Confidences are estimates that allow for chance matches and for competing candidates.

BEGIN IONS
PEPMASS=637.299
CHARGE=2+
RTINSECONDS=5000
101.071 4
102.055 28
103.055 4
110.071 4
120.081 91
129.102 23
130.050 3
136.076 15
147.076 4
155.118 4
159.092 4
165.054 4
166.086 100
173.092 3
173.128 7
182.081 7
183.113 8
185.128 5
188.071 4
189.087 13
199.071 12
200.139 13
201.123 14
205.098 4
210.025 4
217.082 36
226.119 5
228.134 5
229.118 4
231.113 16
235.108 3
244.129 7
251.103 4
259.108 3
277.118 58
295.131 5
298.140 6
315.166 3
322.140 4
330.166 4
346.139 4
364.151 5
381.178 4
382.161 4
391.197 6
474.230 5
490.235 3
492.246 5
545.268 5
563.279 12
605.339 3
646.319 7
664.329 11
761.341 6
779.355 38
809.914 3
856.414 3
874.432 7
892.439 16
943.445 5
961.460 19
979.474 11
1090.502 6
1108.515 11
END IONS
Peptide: KDFTATDLSEF, probability 99%
Mods: none | Calculated monoisotopic mass: 1272.5874 Da | Bond coverage: 9 of 10 | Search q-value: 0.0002 | Protein match: 3-ketoacyl-CoA thiolase, mitochondrial (ACAA2, P42765) | Taxon: Homo sapiens | Measured neutral mass: 1272.583 Da
Peak assignments: imm. E = 102.055, imm. F = 120.081, y1 = 166.086, int. TA = 173.092, int. LS-CO = 173.128, int. LS-H2O = 183.113, int. TD-CO = 189.087, int. TD-H2O = 199.071, int. LS = 201.123, int. TD = 217.082, b2-H2O = 226.119, int. DL = 229.118, b2 = 244.129, y2-H2O = 277.118, y2 = 295.131, int. TDL = 330.166, y3-H2O = 364.151, b7-H2O++ = 381.178, y3 = 382.161, b3 = 391.197, b4-H2O = 474.230, b9++ = 490.235, b4 = 492.246, b5-H2O = 545.268, b5 = 563.279, b6-H2O = 646.319, b6 = 664.329, b7-H2O = 761.341, b7 = 779.355, b8-H2O = 874.432, b8 = 892.439, b9-H2O = 961.460, b9 = 979.474, b10-H2O = 1090.502, b10 = 1108.515

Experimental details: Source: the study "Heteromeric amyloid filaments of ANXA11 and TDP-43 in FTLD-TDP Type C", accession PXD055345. Source species: Homo sapiens. Sample conditions: material: prefrontal cortex, sarkosyl-insoluble filament extract; clinical group: FTLD-TDP type C; extract: sarkosyl-insoluble, chymotrypsin digest; fraction: 2. The digestion used chymotrypsin. MS/MS on Q Exactive Plus, fragmentation by HCD.